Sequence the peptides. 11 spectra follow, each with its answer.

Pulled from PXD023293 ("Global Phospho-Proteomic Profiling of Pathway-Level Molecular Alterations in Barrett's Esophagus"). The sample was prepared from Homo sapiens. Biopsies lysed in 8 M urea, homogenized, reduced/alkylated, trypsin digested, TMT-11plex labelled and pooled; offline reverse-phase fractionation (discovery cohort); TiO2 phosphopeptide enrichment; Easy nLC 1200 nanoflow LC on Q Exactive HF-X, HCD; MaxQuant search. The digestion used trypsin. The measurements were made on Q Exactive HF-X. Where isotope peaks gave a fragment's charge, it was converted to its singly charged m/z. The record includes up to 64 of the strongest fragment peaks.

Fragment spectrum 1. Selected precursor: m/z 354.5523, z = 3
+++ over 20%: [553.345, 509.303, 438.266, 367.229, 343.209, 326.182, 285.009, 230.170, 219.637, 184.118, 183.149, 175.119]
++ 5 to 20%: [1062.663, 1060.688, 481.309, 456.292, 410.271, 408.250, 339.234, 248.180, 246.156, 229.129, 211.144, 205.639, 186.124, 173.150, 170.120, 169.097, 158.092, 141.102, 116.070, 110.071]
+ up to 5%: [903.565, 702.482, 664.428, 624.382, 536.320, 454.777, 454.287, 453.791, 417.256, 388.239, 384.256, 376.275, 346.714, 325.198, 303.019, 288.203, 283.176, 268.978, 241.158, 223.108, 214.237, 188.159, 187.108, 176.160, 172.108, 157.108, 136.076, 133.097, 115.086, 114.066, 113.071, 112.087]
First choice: [TMT6plex]-HAAPLPAR
Confidence in the match: almost certain
Precursor error: +0.6 ppm
Intensity explained: 78%
Protein's organism: Homo sapiens
Neutral mass: 1060.635 Da
Peak identities: H immonium at 110.071 | R-17 immonium at 112.087 | AP-28 internal at 141.102 | y1-18 at 157.108 | y1-17 at 158.092 | AP internal at 169.097 | y3^2+ at 172.108 | y1 at 175.119 | PL-28 internal at 183.149 | b1^2+ at 184.118 | PL internal at 211.144 | b2^2+ at 219.637 | y2-17 at 229.129 | whole tag at 230.170 | y2 at 246.156 | y3-18 at 325.198 | y3-17 at 326.182 | a1 at 339.234 | y3 at 343.209 | b1 at 367.229 | a2 at 410.271 | b2 at 438.266 | y4 at 456.292 | a3 at 481.309 | b3 at 509.303 | y5-17 at 536.320 | y5 at 553.345 | y6 at 624.382

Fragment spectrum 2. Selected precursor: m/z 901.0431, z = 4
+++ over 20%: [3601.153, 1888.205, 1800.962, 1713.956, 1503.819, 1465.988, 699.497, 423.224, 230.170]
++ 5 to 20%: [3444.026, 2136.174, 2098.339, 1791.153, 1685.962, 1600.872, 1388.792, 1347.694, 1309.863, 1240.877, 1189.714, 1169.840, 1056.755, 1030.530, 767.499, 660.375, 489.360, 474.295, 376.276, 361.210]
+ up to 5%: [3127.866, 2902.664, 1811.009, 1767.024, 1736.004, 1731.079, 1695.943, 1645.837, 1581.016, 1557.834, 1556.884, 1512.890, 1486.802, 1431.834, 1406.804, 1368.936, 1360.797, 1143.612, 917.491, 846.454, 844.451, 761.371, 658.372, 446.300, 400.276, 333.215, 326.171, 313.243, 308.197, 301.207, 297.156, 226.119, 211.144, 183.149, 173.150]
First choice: [TMT6plex]-MIWWANK[TMT6plex]DPLPPLDPQAIK[TMT6plex]PILK[TMT6plex]
Confidence in the match: almost certain
Precursor error: -0.2 ppm
Intensity explained: 85%
Protein's organism: Homo sapiens
Neutral mass: 3600.143 Da
Peak identities: PL-28 internal at 183.149 | PL internal at 211.144 | PQ internal at 226.119 | whole tag at 230.170 | PQA internal at 297.156 | PLP internal at 308.197 | DPL internal at 326.171 | a1 at 333.215 | b1 at 361.210 | y1 at 376.276 | DPLP internal at 423.224 | a2 at 446.300 | b2 at 474.295 | y2 at 489.360 | ANK[TMT6plex]D internal at 658.372 | b3 at 660.375 | y4 at 699.497 | PQAIK[TMT6plex] internal at 767.499 | b4 at 846.454 | b5 at 917.491 | y5 at 1056.755 | y6 at 1169.840 | y7 at 1240.877 | a7 at 1360.797 | y8 at 1368.936 | b7 at 1388.792 | y9 at 1465.988 | b8-17 at 1486.802 | b8 at 1503.819 | y10 at 1581.016 | b9 at 1600.872 | a10 at 1685.962 | b10-18 at 1695.943 | b10 at 1713.956 | y12 at 1791.153 | b11 at 1811.009 | y13 at 1888.205 | y15 at 2098.339 | b14 at 2136.174 | b19 at 2902.664 | y21 at 3127.866 | precursor at 3601.153

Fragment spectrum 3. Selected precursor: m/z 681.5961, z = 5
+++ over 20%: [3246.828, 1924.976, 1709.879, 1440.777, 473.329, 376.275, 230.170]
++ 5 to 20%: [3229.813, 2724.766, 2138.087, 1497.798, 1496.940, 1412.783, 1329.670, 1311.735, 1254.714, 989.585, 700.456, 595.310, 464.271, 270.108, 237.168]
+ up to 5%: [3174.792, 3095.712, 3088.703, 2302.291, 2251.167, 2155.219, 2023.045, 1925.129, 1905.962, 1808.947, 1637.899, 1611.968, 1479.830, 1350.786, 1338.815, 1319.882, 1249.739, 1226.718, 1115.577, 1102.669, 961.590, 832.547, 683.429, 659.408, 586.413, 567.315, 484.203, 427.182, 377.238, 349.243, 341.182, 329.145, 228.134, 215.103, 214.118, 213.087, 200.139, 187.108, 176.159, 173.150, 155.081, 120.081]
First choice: [TMT6plex]-K[TMT6plex]C[Carbamidomethyl]LELFTELAEDK[TMT6plex]ENYK[TMT6plex]K[TMT6plex]
Confidence in the match: highly likely
Precursor error: -0.2 ppm
Intensity explained: 16%
Protein's organism: Homo sapiens
Neutral mass: 3402.944 Da
Peak identities: F immonium at 120.081 | whole tag at 230.170 | y1 at 376.275 | a3 at 832.547 | a4 at 961.590 | b4 at 989.585 | b5 at 1102.669 | b6 at 1249.739 | b7 at 1350.786 | b8 at 1479.830 | y6 at 1496.940 | y7 at 1611.968 | y10 at 1925.129 | y12 at 2155.219 | y13 at 2302.291

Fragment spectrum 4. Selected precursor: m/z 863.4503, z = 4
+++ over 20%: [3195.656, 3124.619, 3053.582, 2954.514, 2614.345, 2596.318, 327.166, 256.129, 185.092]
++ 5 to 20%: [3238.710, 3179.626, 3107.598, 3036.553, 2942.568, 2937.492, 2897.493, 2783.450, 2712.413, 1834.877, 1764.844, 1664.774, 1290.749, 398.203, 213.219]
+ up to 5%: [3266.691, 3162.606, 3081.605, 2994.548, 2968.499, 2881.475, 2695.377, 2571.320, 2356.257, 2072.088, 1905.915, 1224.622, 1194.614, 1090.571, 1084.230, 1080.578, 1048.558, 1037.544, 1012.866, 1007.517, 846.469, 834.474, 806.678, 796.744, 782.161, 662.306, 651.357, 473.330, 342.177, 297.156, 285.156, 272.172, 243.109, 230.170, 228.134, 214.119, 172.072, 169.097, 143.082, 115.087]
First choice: [Acetyl]-AAAAAVGNAVPC[Carbamidomethyl]GARPC[Carbamidomethyl]GVRPDGQPK[TMT6plex]PGPQPR
Confidence in the match: highly likely
Precursor error: -0.1 ppm
Intensity explained: 80%
Protein's organism: Homo sapiens
Neutral mass: 3449.772 Da
Peak identities: AA-28 internal at 115.087 | AA internal at 143.082 | GN internal at 172.072 | b2 at 185.092 | AAA internal at 214.119 | a3 at 228.134 | whole tag at 230.170 | GNA internal at 243.109 | b3 at 256.129 | y2 at 272.172 | NAV internal at 285.156 | b4 at 327.166 | AVGN internal at 342.177 | b5 at 398.203 | y6 at 651.357 | y10 at 1290.749 | y17 at 2072.088 | y20 at 2356.257 | y22-17 at 2596.318 | y23-17 at 2695.377 | y23 at 2712.413 | y24 at 2783.450 | b27 at 2897.493 | b28-17 at 2937.492 | b28 at 2954.514 | y27-17 at 3036.553 | y27 at 3053.582 | y28-17 at 3107.598 | y28 at 3124.619 | b30-17 at 3162.606 | b30 at 3179.626 | y29 at 3195.656 | y30 at 3266.691

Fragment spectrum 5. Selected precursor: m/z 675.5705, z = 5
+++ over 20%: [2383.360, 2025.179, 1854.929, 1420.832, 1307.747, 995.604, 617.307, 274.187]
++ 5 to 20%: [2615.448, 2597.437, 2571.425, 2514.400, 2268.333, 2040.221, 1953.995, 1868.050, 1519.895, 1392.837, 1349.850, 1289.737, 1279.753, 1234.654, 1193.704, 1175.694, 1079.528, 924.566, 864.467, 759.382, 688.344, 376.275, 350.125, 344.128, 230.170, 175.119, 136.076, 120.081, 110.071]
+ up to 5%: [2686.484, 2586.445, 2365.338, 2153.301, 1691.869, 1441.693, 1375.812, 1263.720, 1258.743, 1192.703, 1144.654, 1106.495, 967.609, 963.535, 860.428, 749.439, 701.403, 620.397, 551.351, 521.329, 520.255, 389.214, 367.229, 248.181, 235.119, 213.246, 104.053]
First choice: [TMT6plex]-HAEK[TMT6plex]APTNIVYK[TMT6plex]IDDMTAAPMDVR
Confidence in the match: almost certain
Precursor error: +0.6 ppm
Intensity explained: 82%
Protein's organism: Homo sapiens
Neutral mass: 3372.816 Da
Peak identities: M immonium at 104.053 | H immonium at 110.071 | Y immonium at 136.076 | y1 at 175.119 | whole tag at 230.170 | y2 at 274.187 | PMD internal at 344.128 | b1 at 367.229 | y3 at 389.214 | y4 at 520.255 | YK[TMT6plex] internal at 521.329 | y5 at 617.307 | VYK[TMT6plex] internal at 620.397 | y6 at 688.344 | K[TMT6plex]IDD internal at 701.403 | YK[TMT6plex]ID internal at 749.439 | y7 at 759.382 | y8 at 860.428 | b4 at 924.566 | a5 at 967.609 | b5 at 995.604 | y10 at 1106.495 | b7-18 at 1175.694 | b7 at 1193.704 | a8 at 1279.753 | b8-18 at 1289.737 | b8 at 1307.747 | a9 at 1392.837 | b9 at 1420.832 | b10 at 1519.895 | y13 at 1691.869 | y14 at 1854.929 | y15 at 1953.995 | b12 at 2040.221 | b13 at 2153.301 | b14 at 2268.333 | b15-18 at 2365.338 | b15 at 2383.360 | b16 at 2514.400 | b17-18 at 2597.437 | b17 at 2615.448 | b18 at 2686.484

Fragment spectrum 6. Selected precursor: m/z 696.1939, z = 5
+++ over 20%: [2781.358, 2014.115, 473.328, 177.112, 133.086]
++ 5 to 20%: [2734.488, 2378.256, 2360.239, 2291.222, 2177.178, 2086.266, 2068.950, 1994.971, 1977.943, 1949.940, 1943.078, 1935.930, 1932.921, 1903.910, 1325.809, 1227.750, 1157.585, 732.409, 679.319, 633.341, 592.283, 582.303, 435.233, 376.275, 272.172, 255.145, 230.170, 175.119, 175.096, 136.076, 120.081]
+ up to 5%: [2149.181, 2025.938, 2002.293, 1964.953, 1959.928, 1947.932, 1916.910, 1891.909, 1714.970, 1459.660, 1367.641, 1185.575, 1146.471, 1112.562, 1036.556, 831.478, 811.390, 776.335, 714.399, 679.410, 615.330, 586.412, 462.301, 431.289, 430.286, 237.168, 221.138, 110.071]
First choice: [TMT6plex]-IQFHNVK[TMT6plex]PEYLDAYNSLTEAVLPK[TMT6plex]
Confidence in the match: highly likely
Precursor error: +0.2 ppm
Intensity explained: 28%
Protein's organism: Homo sapiens
Neutral mass: 3475.933 Da
Peak identities: H immonium at 110.071 | F immonium at 120.081 | Y immonium at 136.076 | whole tag at 230.170 | y2^2+ at 237.168 | y1 at 376.275 | y2 at 473.328 | y3 at 586.412 | b7 at 1325.809 | b10 at 1714.970 | b12 at 1943.078 | b13 at 2014.115 | a14 at 2149.181 | b14 at 2177.178 | b15 at 2291.222 | b16-18 at 2360.239 | b16 at 2378.256

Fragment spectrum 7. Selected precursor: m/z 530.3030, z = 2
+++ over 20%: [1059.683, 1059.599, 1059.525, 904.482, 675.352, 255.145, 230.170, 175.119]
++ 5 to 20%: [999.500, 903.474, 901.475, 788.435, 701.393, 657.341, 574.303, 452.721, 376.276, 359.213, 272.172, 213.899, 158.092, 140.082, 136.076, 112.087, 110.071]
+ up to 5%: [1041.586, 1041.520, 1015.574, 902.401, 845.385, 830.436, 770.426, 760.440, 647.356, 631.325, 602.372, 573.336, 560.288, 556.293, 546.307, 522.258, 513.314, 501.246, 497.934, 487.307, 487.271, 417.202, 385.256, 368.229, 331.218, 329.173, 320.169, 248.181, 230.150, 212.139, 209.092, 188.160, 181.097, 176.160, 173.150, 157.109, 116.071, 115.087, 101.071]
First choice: [TMT6plex]-EQSTLPR
Confidence in the match: almost certain
Precursor error: -0.8 ppm
Intensity explained: 57%
Protein's organism: Homo sapiens
Neutral mass: 1058.591 Da
Peak identities: Q immonium at 101.071 | R-17 immonium at 112.087 | y1-18 at 157.109 | y1-17 at 158.092 | y1 at 175.119 | whole tag at 230.170 | y2-17 at 255.145 | y2 at 272.172 | a1 at 331.218 | b1 at 359.213 | y3-17 at 368.229 | y3 at 385.256 | b2 at 487.271 | a3 at 546.307 | b3-18 at 556.293 | y5 at 573.336 | b3 at 574.303 | a4 at 647.356 | b4-18 at 657.341 | b4 at 675.352 | y6 at 701.393 | a5 at 760.440 | b5-18 at 770.426 | b5 at 788.435 | precursor at 1059.599

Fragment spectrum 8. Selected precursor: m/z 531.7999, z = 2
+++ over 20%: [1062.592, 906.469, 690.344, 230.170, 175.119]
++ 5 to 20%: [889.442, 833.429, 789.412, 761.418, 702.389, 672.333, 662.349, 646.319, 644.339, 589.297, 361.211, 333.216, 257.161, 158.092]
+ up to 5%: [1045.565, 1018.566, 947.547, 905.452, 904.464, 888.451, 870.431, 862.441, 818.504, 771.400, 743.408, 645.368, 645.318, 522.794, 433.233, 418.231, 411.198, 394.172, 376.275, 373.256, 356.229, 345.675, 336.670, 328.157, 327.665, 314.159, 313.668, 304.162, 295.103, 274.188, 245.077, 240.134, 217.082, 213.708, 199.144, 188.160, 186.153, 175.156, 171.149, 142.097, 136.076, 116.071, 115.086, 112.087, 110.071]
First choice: [TMT6plex]-MGNGTVVR
Confidence in the match: almost certain
Precursor error: -0.2 ppm
Intensity explained: 62%
Protein's organism: Homo sapiens
Neutral mass: 1061.585 Da
Peak identities: R-17 immonium at 112.087 | y1-17 at 158.092 | y1 at 175.119 | whole tag at 230.170 | y2-17 at 257.161 | y2 at 274.188 | a1 at 333.216 | y3-17 at 356.229 | b1 at 361.211 | y3 at 373.256 | b2 at 418.231 | precursor-18^2+ at 522.794 | b4 at 589.297 | y6 at 645.368 | a5 at 662.349 | b5-18 at 672.333 | b5 at 690.344 | y7 at 702.389 | a6 at 761.418 | b6-18 at 771.400 | b6 at 789.412 | precursor at 1062.592

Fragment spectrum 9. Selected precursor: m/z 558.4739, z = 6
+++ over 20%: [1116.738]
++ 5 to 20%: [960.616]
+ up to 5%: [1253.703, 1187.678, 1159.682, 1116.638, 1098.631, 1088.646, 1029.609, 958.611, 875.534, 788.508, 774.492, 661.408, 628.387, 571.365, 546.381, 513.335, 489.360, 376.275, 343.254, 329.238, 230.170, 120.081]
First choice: [TMT6plex]-SSK[TMT6plex]GGPGSAVSPYPTFNPSSDVAALHK[TMT6plex]
Confidence in the match: highly likely
Precursor error: +0.7 ppm
Intensity explained: 18%
Protein's organism: Homo sapiens
Neutral mass: 3344.800 Da
Peak identities: F immonium at 120.081 | whole tag at 230.170 | y1 at 376.275 | y2 at 513.335 | b5 at 875.534 | b7 at 1029.609 | a8 at 1088.646 | b8-18 at 1098.631 | b8 at 1116.638 | a9 at 1159.682 | b9 at 1187.678 | y10 at 1253.703

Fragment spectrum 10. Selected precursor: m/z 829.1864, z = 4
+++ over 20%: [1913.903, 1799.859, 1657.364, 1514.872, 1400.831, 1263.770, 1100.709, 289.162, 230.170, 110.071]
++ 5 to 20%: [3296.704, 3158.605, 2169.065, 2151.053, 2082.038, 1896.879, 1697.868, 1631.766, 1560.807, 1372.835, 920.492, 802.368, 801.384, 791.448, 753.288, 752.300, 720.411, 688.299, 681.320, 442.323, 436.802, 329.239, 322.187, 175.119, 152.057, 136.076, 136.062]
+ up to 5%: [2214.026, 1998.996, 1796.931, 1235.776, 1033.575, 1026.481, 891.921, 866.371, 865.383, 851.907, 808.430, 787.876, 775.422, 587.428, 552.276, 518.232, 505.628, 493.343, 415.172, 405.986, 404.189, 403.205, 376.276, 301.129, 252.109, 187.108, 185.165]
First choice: [TMT6plex]-K[TMT6plex]LTALDYHNPAGFNC[Carbamidomethyl]K[TMT6plex]DETEFR
Confidence in the match: almost certain
Precursor error: -0.1 ppm
Intensity explained: 69%
Protein's organism: Homo sapiens
Neutral mass: 3312.716 Da
Peak identities: H immonium at 110.071 | Y immonium at 136.076 | y1 at 175.119 | whole tag at 230.170 | HN internal at 252.109 | YH internal at 301.129 | y2 at 322.187 | YHN internal at 415.172 | b4^2+ at 436.802 | b5^2+ at 493.343 | b9^3+ at 505.628 | y4 at 552.276 | b1 at 587.428 | y5 at 681.320 | y10^2+ at 787.876 | y12^2+ at 851.907 | y13-17^2+ at 891.921 | b6 at 1100.709 | a7 at 1235.776 | b7 at 1263.770 | a8 at 1372.835 | b8 at 1400.831 | b9 at 1514.872 | y11 at 1631.766 | precursor^2+ at 1657.364 | y13 at 1799.859 | y14-17 at 1896.879 | y14 at 1913.903 | y16 at 2214.026

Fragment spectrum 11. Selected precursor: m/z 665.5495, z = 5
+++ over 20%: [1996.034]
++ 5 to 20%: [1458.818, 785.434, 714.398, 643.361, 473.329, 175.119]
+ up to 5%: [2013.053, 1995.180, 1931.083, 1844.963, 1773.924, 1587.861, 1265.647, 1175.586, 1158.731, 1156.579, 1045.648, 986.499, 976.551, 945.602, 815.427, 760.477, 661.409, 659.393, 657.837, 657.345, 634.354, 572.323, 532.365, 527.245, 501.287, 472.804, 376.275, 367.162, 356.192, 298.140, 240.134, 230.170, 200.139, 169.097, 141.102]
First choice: [TMT6plex]-AAEAAAAPAESAAPAAGEEPSK[TMT6plex]EEGEPK[TMT6plex]
Confidence in the match: highly likely
Precursor error: -0.8 ppm
Intensity explained: 80%
Protein's organism: Homo sapiens
Neutral mass: 3322.711 Da
Peak identities: AP-28 internal at 141.102 | AP internal at 169.097 | whole tag at 230.170 | AAP internal at 240.134 | PAE internal at 298.140 | y1 at 376.275 | y2 at 473.329 | b3 at 501.287 | PAESAA internal at 527.245 | b4 at 572.323 | b5 at 643.361 | y4 at 659.393 | b6 at 714.398 | b7 at 785.434 | y9 at 1458.818 | y10 at 1587.861 | y12 at 1773.924 | y13 at 1844.963 | y15-17 at 1996.034 | y15 at 2013.053